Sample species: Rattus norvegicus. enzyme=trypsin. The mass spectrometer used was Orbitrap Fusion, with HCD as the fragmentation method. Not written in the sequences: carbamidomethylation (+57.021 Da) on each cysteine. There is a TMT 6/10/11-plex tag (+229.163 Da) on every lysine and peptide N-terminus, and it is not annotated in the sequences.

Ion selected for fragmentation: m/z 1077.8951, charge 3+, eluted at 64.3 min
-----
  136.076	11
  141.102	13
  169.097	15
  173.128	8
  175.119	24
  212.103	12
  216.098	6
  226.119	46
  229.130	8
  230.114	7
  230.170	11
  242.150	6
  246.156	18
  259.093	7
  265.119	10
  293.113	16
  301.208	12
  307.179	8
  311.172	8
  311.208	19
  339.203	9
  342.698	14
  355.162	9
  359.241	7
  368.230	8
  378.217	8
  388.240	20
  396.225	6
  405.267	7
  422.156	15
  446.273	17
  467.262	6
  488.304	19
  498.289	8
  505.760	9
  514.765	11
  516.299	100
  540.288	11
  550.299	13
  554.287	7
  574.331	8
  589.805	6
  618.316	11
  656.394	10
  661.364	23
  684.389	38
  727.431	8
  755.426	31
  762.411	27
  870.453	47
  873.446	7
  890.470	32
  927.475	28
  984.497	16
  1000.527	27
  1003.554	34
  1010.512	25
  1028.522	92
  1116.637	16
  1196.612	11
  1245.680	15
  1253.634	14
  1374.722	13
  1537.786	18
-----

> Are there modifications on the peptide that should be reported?
Nope.

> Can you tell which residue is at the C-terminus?
Residue: arginine (R).

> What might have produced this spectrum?
- ASQPAADGTPAGLGATVYEEILQTSQSIAR, probability 99%

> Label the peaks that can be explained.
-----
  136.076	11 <Y immonium>
  141.102	13 <internal PA-CO>
  169.097	15 <internal PA>
  173.128	8 <?>
  175.119	24 <y1>
  212.103	12 <internal QT-H2O>
  216.098	6 <internal SQ>
  226.119	46 <internal QP>
  229.130	8 <y2-NH3>
  230.114	7 <internal QT>
  230.170	11 <cleaved tag>
  242.150	6 <internal LQ>
  246.156	18 <y2>
  259.093	7 <internal EE>
  265.119	10 <internal YE-CO>
  293.113	16 <internal YE>
  301.208	12 <b1>
  307.179	8 <?>
  311.172	8 <?>
  311.208	19 <?>
  339.203	9 <internal PAGL>
  342.698	14 <?>
  355.162	9 <internal PAAD>
  359.241	7 <y3>
  368.230	8 <?>
  378.217	8 <?>
  388.240	20 <b2>
  396.225	6 <internal PAGLG>
  405.267	7 <?>
  422.156	15 <internal YEE>
  446.273	17 <y4>
  467.262	6 <internal PAGLGA>
  488.304	19 <a3>
  498.289	8 <b3-H2O>
  505.760	9 <?>
  514.765	11 <?>
  516.299	100 <b3>
  540.288	11 <?>
  550.299	13 <?>
  554.287	7 <?>
  574.331	8 <y5>
  589.805	6 <?>
  618.316	11 <?>
  656.394	10 <a5>
  661.364	23 <y6>
  684.389	38 <b5>
  727.431	8 <a6>
  755.426	31 <b6>
  762.411	27 <y7>
  870.453	47 <b7>
  873.446	7 <y8-NH3>
  890.470	32 <y8>
  927.475	28 <b8>
  984.497	16 <?>
  1000.527	27 <a9>
  1003.554	34 <y9>
  1010.512	25 <b9-H2O>
  1028.522	92 <b9>
  1116.637	16 <y10>
  1196.612	11 <b11>
  1245.680	15 <y11>
  1253.634	14 <b12>
  1374.722	13 <y12>
  1537.786	18 <y13>
-----

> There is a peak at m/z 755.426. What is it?
The identity of the m/z 755.426 peak is b6: the first 6 residues (ASQPAA), charge 1+.